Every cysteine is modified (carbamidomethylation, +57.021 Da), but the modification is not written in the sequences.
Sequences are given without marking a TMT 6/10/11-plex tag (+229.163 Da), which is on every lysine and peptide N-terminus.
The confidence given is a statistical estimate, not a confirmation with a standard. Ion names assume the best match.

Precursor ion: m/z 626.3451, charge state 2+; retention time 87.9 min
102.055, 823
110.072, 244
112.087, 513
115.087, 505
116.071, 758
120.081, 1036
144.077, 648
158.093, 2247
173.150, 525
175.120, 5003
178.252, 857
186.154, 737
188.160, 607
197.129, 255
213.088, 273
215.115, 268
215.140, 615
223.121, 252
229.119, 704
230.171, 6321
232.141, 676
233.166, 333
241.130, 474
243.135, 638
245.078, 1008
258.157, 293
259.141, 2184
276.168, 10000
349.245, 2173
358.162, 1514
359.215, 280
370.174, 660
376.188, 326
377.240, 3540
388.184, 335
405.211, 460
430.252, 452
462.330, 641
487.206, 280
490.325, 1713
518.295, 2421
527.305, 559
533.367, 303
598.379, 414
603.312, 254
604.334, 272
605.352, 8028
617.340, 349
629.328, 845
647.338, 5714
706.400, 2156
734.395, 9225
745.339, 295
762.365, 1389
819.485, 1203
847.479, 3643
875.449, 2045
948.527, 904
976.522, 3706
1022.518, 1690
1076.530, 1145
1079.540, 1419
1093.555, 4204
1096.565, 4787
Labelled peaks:
mz,ion
102.055,immonium E
112.087,immonium R-NH3
120.081,immonium F
158.093,y1-NH3
175.120,y1
215.140,int EL-CO
229.119,int IN[Deamidated]
230.171,tag ion
243.135,int EL
245.078,int N[Deamidated]E
258.157,y2-H2O
259.141,y2-NH3
276.168,y2
349.245,a1
358.162,int IN[Deamidated]E
377.240,b1
388.184,y3-NH3
405.211,y3
462.330,a2
487.206,int N[Deamidated]ELE
490.325,b2
518.295,y4
605.352,b3
617.340,p-H2O^2
629.328,y5-H2O
647.338,y5
706.400,a4
734.395,b4
745.339,y6-NH3
762.365,y6
819.485,a5
847.479,b5
875.449,y7
948.527,a6
976.522,b6
Peptide call: FIN[Deamidated]ELETR - confident, 99%
Calculated mass: 1250.6710 Da
Matched intensity: 78%
Bond coverage: 7 of 7
Source protein: Urocanate reductase (Dhaf_4309, B8FUP4)
Protein's organism: Desulfitobacterium hafniense

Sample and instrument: The sample material stems from Desulfitobacterium hafniense DCB-2. Protease: trypsin. Spectra were recorded on Orbitrap Fusion Lumos using HCD fragmentation.